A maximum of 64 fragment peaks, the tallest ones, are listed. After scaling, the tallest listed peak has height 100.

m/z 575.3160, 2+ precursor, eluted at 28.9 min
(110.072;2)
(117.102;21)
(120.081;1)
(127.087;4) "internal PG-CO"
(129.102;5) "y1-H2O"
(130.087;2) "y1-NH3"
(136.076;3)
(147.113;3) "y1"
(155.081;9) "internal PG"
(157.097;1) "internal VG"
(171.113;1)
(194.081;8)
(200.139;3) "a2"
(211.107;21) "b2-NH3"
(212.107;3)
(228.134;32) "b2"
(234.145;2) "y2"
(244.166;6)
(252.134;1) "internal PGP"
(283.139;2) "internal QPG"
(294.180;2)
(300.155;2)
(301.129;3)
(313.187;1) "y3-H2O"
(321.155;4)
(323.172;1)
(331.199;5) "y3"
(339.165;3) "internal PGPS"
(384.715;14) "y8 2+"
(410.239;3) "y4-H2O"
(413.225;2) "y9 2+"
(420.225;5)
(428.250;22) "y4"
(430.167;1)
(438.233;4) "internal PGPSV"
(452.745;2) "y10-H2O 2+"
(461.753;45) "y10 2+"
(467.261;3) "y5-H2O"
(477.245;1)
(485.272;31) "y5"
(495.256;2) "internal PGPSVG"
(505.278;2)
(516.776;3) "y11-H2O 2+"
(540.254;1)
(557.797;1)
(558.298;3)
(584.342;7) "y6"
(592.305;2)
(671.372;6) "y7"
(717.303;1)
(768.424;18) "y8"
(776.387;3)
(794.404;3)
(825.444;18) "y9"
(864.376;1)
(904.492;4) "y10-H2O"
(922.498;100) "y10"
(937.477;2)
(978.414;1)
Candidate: VQPGPSVGPPSK (confidence 99%)
PTMs: none; Precursor error: -1.3 ppm; Bonds covered: 10 of 11; Protein match: Nitric oxide synthase-interacting protein (NOSIP, Q9Y314); Taxon: Homo sapiens; Precursor neutral mass: 1148.617 Da

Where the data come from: The sample was taken from Homo sapiens. Fragmentation mode: HCD.